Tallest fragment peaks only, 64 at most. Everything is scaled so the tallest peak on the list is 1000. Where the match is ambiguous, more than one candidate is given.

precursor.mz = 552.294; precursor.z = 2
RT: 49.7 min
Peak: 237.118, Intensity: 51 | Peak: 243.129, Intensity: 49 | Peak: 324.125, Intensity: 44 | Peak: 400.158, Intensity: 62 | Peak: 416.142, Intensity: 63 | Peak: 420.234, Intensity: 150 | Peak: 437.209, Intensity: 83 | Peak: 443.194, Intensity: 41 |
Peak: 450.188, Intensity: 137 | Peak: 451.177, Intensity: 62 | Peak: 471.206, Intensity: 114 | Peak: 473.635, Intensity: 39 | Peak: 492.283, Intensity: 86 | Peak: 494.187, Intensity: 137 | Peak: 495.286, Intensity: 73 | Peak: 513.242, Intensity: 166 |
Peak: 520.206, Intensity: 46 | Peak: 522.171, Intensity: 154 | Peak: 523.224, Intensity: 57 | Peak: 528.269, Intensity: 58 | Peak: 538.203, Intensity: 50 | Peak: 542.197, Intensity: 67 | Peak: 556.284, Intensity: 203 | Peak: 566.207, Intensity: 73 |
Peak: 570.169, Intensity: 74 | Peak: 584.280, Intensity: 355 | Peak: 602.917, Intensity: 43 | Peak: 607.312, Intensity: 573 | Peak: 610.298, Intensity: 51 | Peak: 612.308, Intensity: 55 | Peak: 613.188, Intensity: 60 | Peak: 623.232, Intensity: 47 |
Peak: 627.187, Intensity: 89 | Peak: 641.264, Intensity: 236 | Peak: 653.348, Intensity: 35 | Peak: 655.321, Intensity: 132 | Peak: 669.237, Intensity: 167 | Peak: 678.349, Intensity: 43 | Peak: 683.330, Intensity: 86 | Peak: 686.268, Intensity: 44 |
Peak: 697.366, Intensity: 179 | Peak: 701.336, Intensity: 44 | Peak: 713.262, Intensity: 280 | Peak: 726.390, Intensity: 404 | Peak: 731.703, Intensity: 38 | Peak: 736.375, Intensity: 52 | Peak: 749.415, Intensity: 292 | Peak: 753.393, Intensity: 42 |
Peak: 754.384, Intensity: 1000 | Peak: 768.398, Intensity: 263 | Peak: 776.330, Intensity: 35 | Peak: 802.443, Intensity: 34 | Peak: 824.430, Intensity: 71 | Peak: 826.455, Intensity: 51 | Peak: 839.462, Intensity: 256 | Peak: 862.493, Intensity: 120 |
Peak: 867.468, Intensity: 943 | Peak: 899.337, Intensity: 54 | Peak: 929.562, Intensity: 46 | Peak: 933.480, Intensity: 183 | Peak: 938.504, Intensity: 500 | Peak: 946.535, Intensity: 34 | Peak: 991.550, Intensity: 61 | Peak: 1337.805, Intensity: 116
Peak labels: 754.384 (b7), 867.468 (b8), 607.312 (b6), 938.504 (b9), 726.390 (a7), 839.462 (a8), 933.480 (y8), 513.242 (internal HDFL), 492.283 (b5), 437.209 (internal IAHD), 400.158 (internal HDF), 612.308 (y5), 736.375 (b7-H2O), 237.118 (y2), 324.125 (internal AHD)
Suggested sequence: AVIAHDFLAF [very high, 99%]
PTMs: none | Molecular formula: C54H78N12O13 | Theoretical neutral mass: 1102.5811 Da | Matched intensity: 48% | Bond coverage: 6 of 9 | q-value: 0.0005 | Protein: G1/S-specific cyclin-D3 (CCND3, P30281) | Protein positions: 154-163 | Species: Homo sapiens | Precursor neutral mass: 1102.573 Da | Residues the ladder does not order: A1-V2, I3-H5

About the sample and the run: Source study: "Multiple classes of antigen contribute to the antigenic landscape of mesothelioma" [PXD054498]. The sample comes from Homo sapiens. The sample: material: pleural effusion cells; clinical group: epithelioid malignant pleural mesothelioma; extract: HLA class I peptides (W6/32 immunoprecipitation). Data were acquired on peptides that had not been treated with a protease. Analysis was carried out on Bruker Daltonics timsTOF series.